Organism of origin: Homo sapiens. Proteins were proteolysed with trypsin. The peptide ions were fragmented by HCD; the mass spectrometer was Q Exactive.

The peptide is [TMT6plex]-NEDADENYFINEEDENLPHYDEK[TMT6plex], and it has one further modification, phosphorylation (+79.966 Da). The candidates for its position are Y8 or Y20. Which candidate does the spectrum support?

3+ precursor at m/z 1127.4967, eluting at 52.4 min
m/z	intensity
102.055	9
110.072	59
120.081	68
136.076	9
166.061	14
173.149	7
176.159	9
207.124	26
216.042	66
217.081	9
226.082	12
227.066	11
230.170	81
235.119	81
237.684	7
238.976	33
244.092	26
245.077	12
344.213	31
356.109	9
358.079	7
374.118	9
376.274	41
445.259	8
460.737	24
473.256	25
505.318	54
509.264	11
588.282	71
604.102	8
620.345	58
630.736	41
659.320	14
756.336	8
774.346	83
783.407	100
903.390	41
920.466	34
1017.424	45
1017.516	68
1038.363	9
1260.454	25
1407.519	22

Y8 fits y4 at 783.407, y5 at 920.466 and y6 at 1017.516; the alternative, Y20, fails to. The site is Y8, and the peptide is written [TMT6plex]-NEDADENY[Phospho]FINEEDENLPHYDEK[TMT6plex].

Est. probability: 99%
Peaks accounted for: 783.407 -> y4; 774.346 -> b5; 235.119 -> int PH; 230.170 -> tag ion; 588.282 -> b3; 1017.516 -> y6; 120.081 -> immonium F; 216.042 -> immonium Y(ph); 110.072 -> immonium H; 620.345 -> y3; 505.318 -> y2; 1017.424 -> b7; 376.274 -> y1; 903.390 -> b6; 920.466 -> y5; 344.213 -> b1; 244.092 -> int EN; 207.124 -> int PH-CO; 473.256 -> b2; 1260.454 -> b8; 460.737 -> y5++; 1407.519 -> b9; 659.320 -> b4; 245.077 -> int ED; 226.082 -> int EN-H2O; 509.264 -> y6++; 227.066 -> int ED-H2O; 102.055 -> immonium E; 136.076 -> immonium Y; 356.109 -> int EED-H2O; 374.118 -> int EED; 217.081 -> int ED-CO; 756.336 -> b5-H2O; 445.259 -> a2; 358.079 -> int NY[Phospho]